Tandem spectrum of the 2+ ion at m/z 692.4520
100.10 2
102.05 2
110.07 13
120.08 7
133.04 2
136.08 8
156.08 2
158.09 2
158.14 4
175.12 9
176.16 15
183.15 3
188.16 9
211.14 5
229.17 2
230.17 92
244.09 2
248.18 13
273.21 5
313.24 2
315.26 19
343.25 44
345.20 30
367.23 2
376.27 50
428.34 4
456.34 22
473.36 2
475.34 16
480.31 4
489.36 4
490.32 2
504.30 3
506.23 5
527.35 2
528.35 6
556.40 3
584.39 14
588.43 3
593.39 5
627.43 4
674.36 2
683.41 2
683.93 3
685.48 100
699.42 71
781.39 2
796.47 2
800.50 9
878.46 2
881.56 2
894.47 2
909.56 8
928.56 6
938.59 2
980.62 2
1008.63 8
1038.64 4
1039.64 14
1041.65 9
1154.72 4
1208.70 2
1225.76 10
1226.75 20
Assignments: y1 at 376.27, y2 at 475.34, y3 at 588.43, y4 at 685.48, y5 at 800.50, y6 at 928.56, y7 at 1041.65, b1 at 343.25, b2 at 456.34, b3 at 584.39, b4 at 699.42, b5 at 796.47, b6 at 909.56, b7 at 1008.63, a1 at 315.26, a2 at 428.34, a3 at 556.40, a6 at 881.56, a7 at 980.62, parent-17^2+ at 683.93, int(PL-28) at 183.15, int(PL) at 211.14, int(QD) at 244.09, tag ion at 230.17
Likeliest peptide: (+229.16)-LLQDPLVK(+229.16) (99%)
Modified residues: a TMT 6/10/11-plex tag on the N-terminus and a TMT 6/10/11-plex tag on K8
Formula: C59[13C]8H116N12[15N]2O16
Theoretical neutral mass: 1382.8903 Da
Share of listed intensity explained: 68%
Precursor neutral mass: 1382.889 Da
Stretches of unproven order: none

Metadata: The analysed material came from Nematostella vectensis. Sample conditions: material: decellularized mesoglea (extracellular matrix). Protease used: trypsin. MS/MS acquired on Q Exactive.